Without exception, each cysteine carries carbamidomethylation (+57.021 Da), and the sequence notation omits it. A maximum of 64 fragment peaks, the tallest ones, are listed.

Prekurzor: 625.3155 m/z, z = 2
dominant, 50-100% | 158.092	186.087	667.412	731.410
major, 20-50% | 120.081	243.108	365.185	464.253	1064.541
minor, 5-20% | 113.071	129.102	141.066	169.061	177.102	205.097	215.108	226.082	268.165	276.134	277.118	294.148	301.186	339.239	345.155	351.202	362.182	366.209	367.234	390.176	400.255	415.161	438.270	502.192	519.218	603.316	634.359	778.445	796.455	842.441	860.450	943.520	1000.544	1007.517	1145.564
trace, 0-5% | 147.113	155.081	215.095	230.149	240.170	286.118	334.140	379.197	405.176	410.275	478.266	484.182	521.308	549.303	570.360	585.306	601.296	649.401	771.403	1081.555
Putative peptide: NAGFEPGIVAM[+15.9949]K - 0.99
PTMs: oxidation on M11; Chemical formula: C55H88N14O17S; Monoisotopic mass: 1248.6173 Da; Cleavages seen: 9 of 11; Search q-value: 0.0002; From protein: Chaperonin GroEL (groEL, B9L698); Location: 457-468; Neutral mass: 1248.616 Da; Residues whose order the peaks leave open: N1-A2, G7-I8
Matched peaks: y7 731.410; b2 186.087; y7-CH4SO 667.412; a2 158.092; b3 243.108; immonium F 120.081; y3 365.185; y4 464.253; y10 1064.541; y10-CH4SO 1000.544; y2 294.148; internal-GF-CO 177.102; y8 860.450; y8-H2O 842.441; internal-GF 205.097; b3-NH3 226.082; b2-NH3 169.061; y4-CH4SO 400.255; y3-CH4SO 301.186; a4 362.182; internal-PGI 268.165; y7(2+) 366.209; b4 390.176; y8-CH4SO 796.455; internal-PGIVA 438.270; internal-PGIV 367.234; y2-NH3 277.118; y1-H2O 129.102; y6 634.359; internal-AGF 276.134; b5-NH3 502.192; b5 519.218; y9 1007.517; y9-CH4SO 943.520; internal-GFE 334.140; y6-CH4SO 570.360; internal-PG 155.081; y1 147.113; internal-PGIVAM[+15.9949] 585.306; internal-AGFE 405.176; y2-CH4SO 230.149

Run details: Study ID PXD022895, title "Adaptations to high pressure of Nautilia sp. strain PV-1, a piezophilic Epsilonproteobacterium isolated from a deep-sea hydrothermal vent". Sampled organism(s): Nautilia sp. PV-1. Conditions of this sample: strain: PV-1; material: cells; genome: NZ_CP026530. Protease for the digest: trypsin. Acquisition was done on Q Exactive HF.